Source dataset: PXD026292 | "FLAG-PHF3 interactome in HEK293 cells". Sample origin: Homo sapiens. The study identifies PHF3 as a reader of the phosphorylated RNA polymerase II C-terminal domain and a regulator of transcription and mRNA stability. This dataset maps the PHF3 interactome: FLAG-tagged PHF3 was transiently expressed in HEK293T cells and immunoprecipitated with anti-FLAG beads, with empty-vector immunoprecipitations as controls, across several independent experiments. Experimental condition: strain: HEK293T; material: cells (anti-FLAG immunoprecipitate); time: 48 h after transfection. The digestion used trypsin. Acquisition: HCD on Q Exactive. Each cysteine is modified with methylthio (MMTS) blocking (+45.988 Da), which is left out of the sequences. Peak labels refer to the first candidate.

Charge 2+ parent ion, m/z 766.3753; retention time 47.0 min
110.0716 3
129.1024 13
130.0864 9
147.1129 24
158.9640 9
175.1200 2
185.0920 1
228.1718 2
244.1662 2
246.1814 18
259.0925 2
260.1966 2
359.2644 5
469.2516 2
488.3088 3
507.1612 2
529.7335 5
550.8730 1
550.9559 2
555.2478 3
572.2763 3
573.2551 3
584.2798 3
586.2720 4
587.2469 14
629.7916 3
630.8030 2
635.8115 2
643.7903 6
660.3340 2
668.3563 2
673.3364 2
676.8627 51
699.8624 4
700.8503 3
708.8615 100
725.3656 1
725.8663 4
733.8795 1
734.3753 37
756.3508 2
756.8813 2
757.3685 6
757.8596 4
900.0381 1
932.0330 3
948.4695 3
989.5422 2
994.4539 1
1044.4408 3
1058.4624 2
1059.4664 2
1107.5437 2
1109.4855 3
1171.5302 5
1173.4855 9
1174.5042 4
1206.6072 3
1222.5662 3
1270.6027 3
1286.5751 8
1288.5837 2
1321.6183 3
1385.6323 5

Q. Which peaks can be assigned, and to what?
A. y(1)+ 147.1129 | y(2)+ 246.1814 | y(3)+ 359.2644 | y(4)+ 488.3088 | y(8)+ 948.4695 | y(11)++ 660.3340 | y(12)++ 708.8615 | b(5)+ 584.2798 | b(9)+ 1044.4408 | b(10)+ 1173.4855 | b(10)++ 587.2469 | b(11)+ 1286.5751 | b(11)++ 643.7903 | b(12)+ 1385.6323 | y(1)-H2O+ 129.1024 | y(1)-NH3+ 130.0864 | y(2)-H2O+ 228.1718 | y(12)-CH4SO++ 676.8627 | y(12)-H2O++ 699.8624 | b(10)-CH4SO+ 1109.4855 | b(11)-CH4SO+ 1222.5662 | a(2)+ 185.0920 | parent-CH4SO++ 734.3753 | parent-H2O++ 757.3685 | parent-NH3++ 757.8596 | internal EE 259.0925 | internal PSQR 469.2516

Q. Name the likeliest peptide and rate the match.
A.
1. DPSQRPSM(ox)EEIVK - 99%

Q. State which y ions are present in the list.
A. y1, y2, y3, y4, y8, y11 and y12.

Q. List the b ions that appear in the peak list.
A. b5, b9, b10, b11 and b12.

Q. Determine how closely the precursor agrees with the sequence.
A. Referenced to the computed m/z of 766.3747, the error is +0.8 ppm.